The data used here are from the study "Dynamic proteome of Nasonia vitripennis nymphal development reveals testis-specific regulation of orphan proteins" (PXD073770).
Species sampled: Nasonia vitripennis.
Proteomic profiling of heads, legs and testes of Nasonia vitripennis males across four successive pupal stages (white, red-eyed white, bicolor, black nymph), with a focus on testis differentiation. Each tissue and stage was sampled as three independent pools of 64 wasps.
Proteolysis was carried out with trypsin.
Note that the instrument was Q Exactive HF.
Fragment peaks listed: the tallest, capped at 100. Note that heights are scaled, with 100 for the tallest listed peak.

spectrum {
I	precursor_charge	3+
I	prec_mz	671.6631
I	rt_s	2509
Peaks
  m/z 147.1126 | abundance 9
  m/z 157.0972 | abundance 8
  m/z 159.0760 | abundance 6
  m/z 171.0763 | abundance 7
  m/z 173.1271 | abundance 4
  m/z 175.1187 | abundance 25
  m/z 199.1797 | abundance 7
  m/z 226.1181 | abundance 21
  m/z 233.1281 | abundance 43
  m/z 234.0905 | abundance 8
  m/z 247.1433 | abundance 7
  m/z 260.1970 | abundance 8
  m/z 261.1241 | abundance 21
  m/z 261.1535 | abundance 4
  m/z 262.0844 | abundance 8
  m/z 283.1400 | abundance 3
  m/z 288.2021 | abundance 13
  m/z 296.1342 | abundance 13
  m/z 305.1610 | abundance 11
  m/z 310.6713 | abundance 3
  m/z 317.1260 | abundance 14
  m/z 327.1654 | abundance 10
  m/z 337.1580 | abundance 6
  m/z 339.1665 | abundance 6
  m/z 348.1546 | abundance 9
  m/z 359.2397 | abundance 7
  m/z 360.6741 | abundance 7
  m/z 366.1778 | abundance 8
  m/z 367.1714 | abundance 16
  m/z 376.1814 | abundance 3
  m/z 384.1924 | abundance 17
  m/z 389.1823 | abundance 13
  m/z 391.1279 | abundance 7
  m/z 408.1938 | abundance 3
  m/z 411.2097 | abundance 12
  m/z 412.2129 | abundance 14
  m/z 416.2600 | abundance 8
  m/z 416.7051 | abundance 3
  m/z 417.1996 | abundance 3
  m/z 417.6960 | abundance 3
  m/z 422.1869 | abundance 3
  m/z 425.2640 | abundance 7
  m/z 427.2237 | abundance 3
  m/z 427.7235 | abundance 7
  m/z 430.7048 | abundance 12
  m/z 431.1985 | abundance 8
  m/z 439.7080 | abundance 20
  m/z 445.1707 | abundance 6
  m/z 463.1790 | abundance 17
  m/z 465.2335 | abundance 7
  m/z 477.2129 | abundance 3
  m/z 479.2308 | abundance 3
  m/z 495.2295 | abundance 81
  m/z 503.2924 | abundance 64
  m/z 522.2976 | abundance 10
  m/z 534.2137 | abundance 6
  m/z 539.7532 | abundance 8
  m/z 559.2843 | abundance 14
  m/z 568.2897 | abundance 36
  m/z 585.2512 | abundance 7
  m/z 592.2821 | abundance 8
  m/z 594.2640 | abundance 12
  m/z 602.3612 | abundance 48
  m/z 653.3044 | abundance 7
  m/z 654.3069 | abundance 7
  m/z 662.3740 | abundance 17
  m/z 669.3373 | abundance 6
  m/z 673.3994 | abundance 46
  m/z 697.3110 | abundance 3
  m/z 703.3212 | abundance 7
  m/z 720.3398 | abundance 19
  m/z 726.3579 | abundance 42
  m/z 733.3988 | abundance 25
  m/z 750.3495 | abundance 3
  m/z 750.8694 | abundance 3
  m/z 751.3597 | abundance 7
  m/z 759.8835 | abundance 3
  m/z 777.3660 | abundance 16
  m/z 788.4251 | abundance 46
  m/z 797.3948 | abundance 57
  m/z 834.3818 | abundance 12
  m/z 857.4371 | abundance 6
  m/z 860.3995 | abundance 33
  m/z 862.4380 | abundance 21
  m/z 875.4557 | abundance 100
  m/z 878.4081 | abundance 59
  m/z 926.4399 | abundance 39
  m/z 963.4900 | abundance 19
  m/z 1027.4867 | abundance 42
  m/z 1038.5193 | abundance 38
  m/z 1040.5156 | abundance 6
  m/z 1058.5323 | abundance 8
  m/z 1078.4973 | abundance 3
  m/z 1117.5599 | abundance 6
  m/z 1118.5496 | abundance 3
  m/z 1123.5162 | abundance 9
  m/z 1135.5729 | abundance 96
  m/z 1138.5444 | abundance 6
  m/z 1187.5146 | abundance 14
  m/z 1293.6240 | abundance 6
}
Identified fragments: 175.1187 is y1 +R, 288.2021 is y2 +L, 416.2600 is y3 +Q, 503.2924 is y4 +S, 602.3612 is y5 +V, 673.3994 is y6 +A, 788.4251 is y7 +D, 875.4557 is y8 +S, 1038.5193 is y9 +Y, 1135.5729 is y10 +P, 568.2897 is y10 2+, 759.8835 is y14 2+, 159.0760 is b2 +TG, 296.1342 is b3 +H, 367.1714 is b4 +A, 495.2295 is b5 +Q, 592.2821 is b6 +P, 720.3398 is b7 +Q, 360.6741 is b7 2+, 777.3660 is b8 +G, 389.1823 is b8 2+, 878.4081 is b9 +T, 439.7080 is b9 2+, 857.4371 is y8-H2O, 1117.5599 is y10-H2O, 1118.5496 is y10-NH3, 559.2843 is y10-H2O 2+, 750.8694 is y14-H2O 2+, 751.3597 is y14-NH3 2+, 703.3212 is b7-NH3, 860.3995 is b9-H2O, 430.7048 is b9-H2O 2+, 431.1985 is b9-NH3 2+, 479.2308 is b10-H2O 2+, 697.3110 is b14-H2O 2+, 226.1181 is int(QP), 233.1281 is int(PY-CO), 261.1241 is int(PY), 283.1400 is int(PQG), 348.1546 is int(PYS), 463.1790 is int(PYSD)
Top hit: TGHAQPQGTPYSDAVSQLR - very high
Modified residues: none
Precursor error: -1.8 ppm
Cleavages seen: 17 of 18
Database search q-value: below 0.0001
Order taken from the database: T1-G2